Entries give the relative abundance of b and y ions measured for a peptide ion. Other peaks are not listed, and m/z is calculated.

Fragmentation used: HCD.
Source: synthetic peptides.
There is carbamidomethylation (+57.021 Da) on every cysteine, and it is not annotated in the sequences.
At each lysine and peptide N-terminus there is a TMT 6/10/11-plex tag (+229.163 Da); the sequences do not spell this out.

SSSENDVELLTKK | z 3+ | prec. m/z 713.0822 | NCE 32
317.202 <130> (b1)
367.270 <70> (y2++)
376.276 <490> (y1)
404.234 <100> (b2)
417.794 <250> (y3++)
474.336 <300> (y4++)
491.266 <100> (b3)
530.878 <509> (y5++)
595.400 <130> (y6++)
620.309 <210> (b4)
644.934 <999> (y7++)
702.447 <190> (y8++)
733.534 <170> (y2)
734.352 <80> (b5)
759.469 <180> (y9++)
823.990 <80> (y10++)
834.581 <450> (y3)
849.379 <879> (b6)
867.506 <110> (y11++)
881.485 <280> (b12++)
911.022 <180> (y12++)
947.665 <290> (y4)
948.447 <130> (b7)
1060.749 <90> (y5)
1077.490 <400> (b8)
1189.792 <90> (y6)
1190.574 <190> (b9)
1303.658 <70> (b10)

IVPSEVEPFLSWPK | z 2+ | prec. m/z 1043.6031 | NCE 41
343.254 <919> (b1)
376.276 <170> (y1)
442.323 <579> (b2)
473.328 <999> (y2)
626.407 <40> (b4)
659.408 <110> (y3)
746.440 <120> (y4)
755.450 <210> (b5)
854.518 <90> (b6)
859.524 <30> (y5)
983.561 <190> (b7)
1080.614 <20> (b8)
1103.645 <90> (y7)
1227.682 <30> (b9)
1340.766 <10> (b10)
1427.798 <10> (b11)

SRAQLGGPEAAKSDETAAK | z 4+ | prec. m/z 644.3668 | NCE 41
237.155 <90> (b2++)
272.674 <50> (b3++)
317.202 <30> (b1)
336.703 <150> (b4++)
376.276 <450> (y1)
393.245 <50> (b5++)
421.756 <140> (b6++)
447.313 <450> (y2)
450.267 <190> (b7++)
473.303 <40> (b2)
498.793 <50> (b8++)
518.350 <450> (y3)
542.323 <110> (b12+++)
544.340 <160> (b3)
559.314 <40> (y12+++)
563.314 <579> (b9++)
571.333 <90> (b13+++)
598.833 <310> (b10++)
609.676 <999> (b14+++)
619.398 <450> (y4)
634.351 <190> (b11++)
652.690 <220> (b15+++)
654.382 <180> (y8++)
672.399 <80> (b4)
677.709 <40> (y16+++)
686.372 <140> (b16+++)
689.901 <220> (y9++)
710.051 <70> (b17+++)
725.419 <290> (y10++)
733.731 <30> (b18+++)
748.440 <500> (y5)
789.941 <130> (y11++)
838.467 <150> (y12++)
842.505 <90> (b6)
863.467 <180> (y6)
866.978 <100> (y13++)
895.488 <160> (y14++)
899.526 <140> (b7)
914.010 <130> (b14++)
950.499 <310> (y7)
952.030 <60> (y15++)
978.531 <50> (b15++)
1029.055 <60> (b16++)
1064.574 <60> (b17++)
1100.092 <40> (b18++)
1125.621 <60> (b9)
1267.696 <40> (b11)

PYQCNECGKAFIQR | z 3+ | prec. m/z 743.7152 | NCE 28
175.119 <999> (y1)
303.178 <120> (y2)
416.262 <120> (y3)
490.286 <280> (b2)
496.316 <110> (y6++)
524.827 <190> (y7++)
563.330 <160> (y4)
604.842 <979> (y8++)
618.345 <420> (b3)
634.367 <140> (y5)
726.385 <260> (y10++)
778.376 <130> (b4)
798.389 <450> (b9++)
806.400 <360> (y11++)
833.908 <480> (b10++)
870.430 <260> (y12++)
907.442 <819> (b11++)
951.961 <320> (y13++)
963.984 <390> (b12++)
1021.461 <340> (b6)
1028.013 <969> (b13++)

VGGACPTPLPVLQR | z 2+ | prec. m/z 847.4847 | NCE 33
175.119 <470> (y1)
303.178 <60> (y2)
329.239 <999> (b1)
386.260 <250> (b2)
416.262 <80> (y3)
443.282 <250> (b3)
514.319 <440> (b4)
515.330 <60> (y4)
590.829 <60> (y10++)
612.383 <380> (y5)
674.349 <719> (b5)
822.520 <340> (y7)
872.450 <430> (b7)
923.567 <50> (y8)
1020.620 <639> (y9)
1082.587 <450> (b9)
1180.651 <170> (y10)
1278.708 <110> (b11)
1308.709 <130> (y12)
1365.731 <450> (y13)
1391.792 <50> (b12)
1519.850 <90> (b13)

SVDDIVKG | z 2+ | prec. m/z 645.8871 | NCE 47
317.202 <320> (b1)
416.271 <90> (b2)
433.297 <250> (y2)
531.298 <240> (b3)
532.366 <100> (y3)
645.450 <90> (y4)
646.325 <999> (b4)
759.409 <170> (b5)
858.477 <50> (b6)
875.504 <30> (y6)

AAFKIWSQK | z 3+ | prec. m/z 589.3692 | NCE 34
301.207 <450> (b1)
372.244 <290> (b2)
376.276 <430> (y1)
389.226 <10> (y4++)
438.789 <659> (b4++)
495.331 <999> (b5++)
504.334 <240> (y2)
519.313 <120> (b3)
588.371 <350> (b6++)
591.366 <420> (y3)
624.397 <90> (y6++)
631.887 <140> (b7++)
695.916 <90> (b8++)
697.932 <120> (y7++)
733.450 <230> (y8++)
777.446 <270> (y4)
876.571 <20> (b4)
890.530 <90> (y5)

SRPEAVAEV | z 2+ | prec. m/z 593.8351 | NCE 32
350.203 <125> (b4++)
385.722 <62> (b5++)
435.256 <187> (b6++)
470.774 <312> (b7++)
535.296 <999> (b8++)
869.504 <62> (b6)
940.541 <62> (b7)

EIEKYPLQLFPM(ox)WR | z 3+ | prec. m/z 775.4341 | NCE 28
175.119 <150> (y1)
359.213 <130> (b1)
361.198 <50> (y2)
472.297 <70> (b2)
479.802 <200> (b4++)
561.334 <999> (b5++)
601.339 <90> (b3)
602.321 <60> (y9++)
605.286 <150> (y4)
609.860 <90> (b6++)
666.402 <390> (b7++)
730.432 <519> (b8++)
752.355 <100> (y5)
786.974 <420> (b9++)
860.508 <420> (b10++)
862.481 <100> (y11++)
865.439 <90> (y6)
927.003 <50> (y12++)
982.552 <90> (b12++)
983.545 <80> (y13++)
993.497 <80> (y7)
1121.661 <40> (b5)
1203.634 <120> (y9)

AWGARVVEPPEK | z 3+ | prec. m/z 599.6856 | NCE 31
301.207 <60> (b1)
301.689 <40> (y3++)
350.216 <180> (y4++)
376.276 <90> (y1)
386.227 <100> (b5++)
435.761 <20> (b6++)
485.295 <50> (b7++)
487.287 <30> (b2)
505.318 <30> (y2)
544.308 <40> (b3)
549.817 <999> (b8++)
598.343 <70> (b9++)
602.371 <190> (y3)
615.345 <30> (b4)
655.885 <40> (y10++)
699.424 <819> (y4)
711.391 <80> (b11++)
748.925 <170> (y11++)
828.466 <60> (y5)
927.535 <40> (y6)
969.583 <10> (b7)
1026.603 <40> (y7)
1098.626 <110> (b8)

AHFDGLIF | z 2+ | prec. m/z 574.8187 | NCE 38
166.086 <40> (y1)
279.170 <50> (y2)
301.207 <50> (b1)
350.684 <250> (b4++)
379.195 <999> (b5++)
435.737 <60> (b6++)
438.266 <220> (b2)
585.335 <30> (b3)
700.362 <90> (b4)
757.383 <270> (b5)
870.467 <140> (b6)

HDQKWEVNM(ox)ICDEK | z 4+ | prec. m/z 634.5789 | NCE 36
241.632 <10> (b2++)
305.661 <30> (b3++)
323.196 <60> (b4+++)
367.229 <60> (b1)
376.276 <430> (y1)
385.222 <100> (b5+++)
390.692 <80> (y4++)
428.236 <420> (b6+++)
447.234 <10> (y5++)
461.259 <250> (b7+++)
482.256 <140> (b2)
484.290 <300> (b4++)
499.273 <480> (b8+++)
505.318 <519> (y2)
548.285 <310> (b9+++)
577.330 <240> (b5++)
610.315 <30> (b3)
620.345 <649> (y3)
641.851 <589> (b6++)
691.385 <410> (b7++)
748.407 <999> (b8++)
780.376 <989> (y4)
821.924 <380> (b9++)
878.466 <50> (b10++)
893.460 <170> (y5)

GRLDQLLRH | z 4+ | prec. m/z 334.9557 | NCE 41
156.077 <490> (y1)
222.150 <450> (b2++)
278.692 <50> (b3++)
312.178 <150> (y2)
336.206 <999> (b4++)
400.235 <60> (b5++)
425.262 <170> (y3)
443.293 <60> (b2)
538.346 <20> (y4)
556.377 <20> (b3)
671.404 <40> (b4)

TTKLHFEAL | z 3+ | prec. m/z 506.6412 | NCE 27
132.102 <100> (y1)
203.139 <120> (y2)
332.182 <40> (y3)
395.265 <40> (b3++)
451.807 <320> (b4++)
479.250 <40> (y4)
520.337 <999> (b5++)
593.871 <280> (b6++)
658.392 <280> (b7++)
693.911 <100> (b8++)